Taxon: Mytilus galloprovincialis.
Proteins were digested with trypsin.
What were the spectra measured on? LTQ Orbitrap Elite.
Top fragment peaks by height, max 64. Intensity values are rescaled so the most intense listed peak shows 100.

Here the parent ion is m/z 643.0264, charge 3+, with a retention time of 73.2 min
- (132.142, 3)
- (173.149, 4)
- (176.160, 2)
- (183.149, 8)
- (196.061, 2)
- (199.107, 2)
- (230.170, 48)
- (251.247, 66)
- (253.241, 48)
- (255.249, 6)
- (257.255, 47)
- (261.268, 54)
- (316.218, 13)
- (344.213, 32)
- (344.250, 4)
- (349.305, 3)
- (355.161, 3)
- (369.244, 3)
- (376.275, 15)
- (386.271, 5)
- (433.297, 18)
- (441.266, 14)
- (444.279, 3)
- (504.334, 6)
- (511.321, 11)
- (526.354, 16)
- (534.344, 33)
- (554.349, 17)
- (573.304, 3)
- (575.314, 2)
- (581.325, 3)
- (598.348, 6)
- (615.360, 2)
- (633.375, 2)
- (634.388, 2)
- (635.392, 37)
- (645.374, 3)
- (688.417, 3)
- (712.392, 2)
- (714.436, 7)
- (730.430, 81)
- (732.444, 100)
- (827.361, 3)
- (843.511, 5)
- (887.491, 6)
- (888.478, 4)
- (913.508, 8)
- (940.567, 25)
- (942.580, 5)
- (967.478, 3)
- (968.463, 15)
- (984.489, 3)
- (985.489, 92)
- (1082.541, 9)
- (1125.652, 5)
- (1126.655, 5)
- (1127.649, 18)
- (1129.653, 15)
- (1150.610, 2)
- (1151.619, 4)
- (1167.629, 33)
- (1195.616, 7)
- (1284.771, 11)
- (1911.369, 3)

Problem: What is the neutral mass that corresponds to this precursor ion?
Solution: 1926.057 Da, the result of (m/z minus 1.00728) times 3.

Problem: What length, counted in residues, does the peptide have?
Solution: It contains 14 residues.

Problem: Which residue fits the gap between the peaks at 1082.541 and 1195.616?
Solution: Peak-to-peak difference 113.075; matches leucine or isoleucine (L/I), residue mass 113.084.

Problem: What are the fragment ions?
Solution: {"y1": 376.275, "y2": 433.297, "y3": 534.344, "y4": 635.392, "y5": 732.444, "y7": 942.580, "b1": 386.271, "b3": 598.348, "b4": 712.392, "b7": 985.489, "b8": 1082.541, "b9": 1195.616, "y5-H2O": 714.436, "b3-NH3": 581.325, "b7-H2O": 967.478, "b7-NH3": 968.463, "a9": 1167.629, "intact tag": 230.170}

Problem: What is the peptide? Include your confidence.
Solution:
1. (tmt)-RPDNTGDPIPTTGK(tmt) 0.99
Apparently also in the isolation window: (tmt)-NPIPEQK(tmt), 2+, precursor 642.39. Ions: b2 441.266, y2 504.334, b3 554.349, y3 633.375, y4 730.430, y5 843.511, y6 940.567